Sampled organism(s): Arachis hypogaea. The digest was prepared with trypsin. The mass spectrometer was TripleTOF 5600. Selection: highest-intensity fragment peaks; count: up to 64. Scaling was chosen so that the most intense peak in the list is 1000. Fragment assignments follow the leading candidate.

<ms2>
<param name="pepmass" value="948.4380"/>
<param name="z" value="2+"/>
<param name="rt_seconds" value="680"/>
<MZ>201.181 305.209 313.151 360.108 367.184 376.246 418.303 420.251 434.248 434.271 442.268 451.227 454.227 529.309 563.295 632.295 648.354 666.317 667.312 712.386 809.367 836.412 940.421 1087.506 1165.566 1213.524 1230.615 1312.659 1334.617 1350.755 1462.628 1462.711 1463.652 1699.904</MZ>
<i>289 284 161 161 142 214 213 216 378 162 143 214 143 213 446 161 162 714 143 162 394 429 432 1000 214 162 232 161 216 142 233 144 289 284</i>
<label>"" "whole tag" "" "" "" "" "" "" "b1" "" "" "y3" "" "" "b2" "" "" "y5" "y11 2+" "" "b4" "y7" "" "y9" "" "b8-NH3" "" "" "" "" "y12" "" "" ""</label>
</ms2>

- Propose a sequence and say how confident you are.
  [iTRAQ8plex]-EEMDNHAVQSFER - almost certain

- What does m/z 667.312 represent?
  At m/z 667.312 the ion is y11 2+, which denotes the last 11 residues (MDNHAVQSFER), charge 2+.

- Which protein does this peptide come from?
  Acetoacetyl-coenzyme A thiolase (ACAT, A0A0R4UZT6), residues 183 to 195.

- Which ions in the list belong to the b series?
  b1, b2 and b4.

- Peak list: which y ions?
  y3, y5, y7, y9, y11 and y12.